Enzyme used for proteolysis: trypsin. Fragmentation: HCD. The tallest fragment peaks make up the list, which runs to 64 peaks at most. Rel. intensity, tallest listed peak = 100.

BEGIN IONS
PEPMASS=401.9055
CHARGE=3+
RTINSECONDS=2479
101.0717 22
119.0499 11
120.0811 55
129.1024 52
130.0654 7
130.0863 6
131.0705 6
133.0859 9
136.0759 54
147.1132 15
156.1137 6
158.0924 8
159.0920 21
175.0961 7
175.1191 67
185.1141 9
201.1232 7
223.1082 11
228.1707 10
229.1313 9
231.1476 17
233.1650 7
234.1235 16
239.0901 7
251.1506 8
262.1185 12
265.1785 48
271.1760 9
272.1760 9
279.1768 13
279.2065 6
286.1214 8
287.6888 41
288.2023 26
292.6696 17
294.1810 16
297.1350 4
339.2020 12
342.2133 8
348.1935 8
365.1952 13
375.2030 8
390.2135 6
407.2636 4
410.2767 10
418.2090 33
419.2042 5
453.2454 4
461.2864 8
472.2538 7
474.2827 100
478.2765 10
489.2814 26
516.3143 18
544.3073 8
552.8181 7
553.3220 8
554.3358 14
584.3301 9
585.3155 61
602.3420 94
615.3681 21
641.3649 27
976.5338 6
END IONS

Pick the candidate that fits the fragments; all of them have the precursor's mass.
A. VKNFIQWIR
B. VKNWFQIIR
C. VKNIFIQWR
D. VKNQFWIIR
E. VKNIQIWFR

Choice A (VKNFIQWIR).

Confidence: firm
Ion assignments:
175.1191: y(1)
288.2023: y(2)
474.2827: y(3)
602.3420: y(4)
976.5338: y(7)
552.8181: y(8)²⁺
228.1707: b(2)
342.2133: b(3)
489.2814: b(4)
158.0924: y(1)-NH3
271.1760: y(2)-NH3
229.1313: y(3)-NH3²⁺
584.3301: y(4)-H2O
585.3155: y(4)-NH3
544.3073: y(8)-NH3²⁺
472.2538: b(4)-NH3
461.2864: a(4)
234.1235: int. NF-CO
262.1185: int. NF
375.2030: int. NFI
390.2135: int. KNF
101.0717: immonium Q
120.0811: immonium F
159.0920: immonium W
553.3220: y(8)²⁺ 13C